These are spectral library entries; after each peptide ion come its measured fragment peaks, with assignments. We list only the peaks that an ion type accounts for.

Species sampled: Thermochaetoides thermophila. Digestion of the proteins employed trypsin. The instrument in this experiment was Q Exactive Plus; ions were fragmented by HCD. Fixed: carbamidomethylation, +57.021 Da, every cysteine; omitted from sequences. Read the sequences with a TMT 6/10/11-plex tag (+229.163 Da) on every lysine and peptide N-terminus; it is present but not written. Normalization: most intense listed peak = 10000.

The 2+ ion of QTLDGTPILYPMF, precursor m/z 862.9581
mz:104.053 int:954 = M immonium
mz:120.080 int:1122 = F immonium
mz:136.075 int:2429 = Y immonium
mz:183.149 int:1183 = internal-PI-CO
mz:201.105 int:5908 = internal-PM-CO
mz:211.144 int:997 = internal-PI
mz:229.100 int:6099 = internal-PM
mz:230.170 int:1392 = whole tag
mz:233.128 int:449 = internal-YP-CO
mz:261.123 int:654 = internal-YP
mz:297.125 int:2166 = y2
mz:324.227 int:690 = internal-PIL
mz:358.229 int:799 = b1
mz:394.178 int:5083 = y3
mz:459.275 int:693 = b2
mz:557.242 int:1022 = y4
mz:572.361 int:1066 = b3
mz:687.386 int:3618 = b4
mz:744.407 int:1742 = b5
mz:817.463 int:1824 = a6
mz:827.443 int:3252 = b6-H2O
mz:845.455 int:10000 = b6
mz:924.499 int:705 = b7-H2O
mz:1027.598 int:1304 = a8
mz:1037.576 int:491 = b8-H2O
mz:1038.572 int:581 = b8-NH3
mz:1055.592 int:6235 = b8
mz:1140.672 int:626 = a9
mz:1151.655 int:567 = b9-NH3
mz:1168.674 int:4500 = b9
mz:1303.739 int:743 = a10
mz:1331.740 int:1639 = b10
How sure: secure

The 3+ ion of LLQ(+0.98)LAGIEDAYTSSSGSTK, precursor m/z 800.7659
mz:136.075 int:5184 = Y immonium
mz:230.170 int:6274 = whole tag
mz:343.253 int:2500 = b1
mz:376.274 int:5979 = y1
mz:456.338 int:2962 = b2
mz:477.320 int:2447 = y2
mz:564.355 int:2018 = y3
mz:585.380 int:1701 = b3
mz:621.376 int:5611 = y4
mz:698.465 int:2464 = b4
mz:708.408 int:3935 = y5
mz:769.502 int:4356 = b5
mz:795.439 int:4077 = y6
mz:826.523 int:10000 = b6
mz:882.470 int:4308 = y7
mz:939.609 int:3151 = b7
mz:983.518 int:3503 = y8
mz:1068.647 int:1451 = b8
mz:1183.675 int:3059 = b9
mz:1254.714 int:3561 = b10
How sure: secure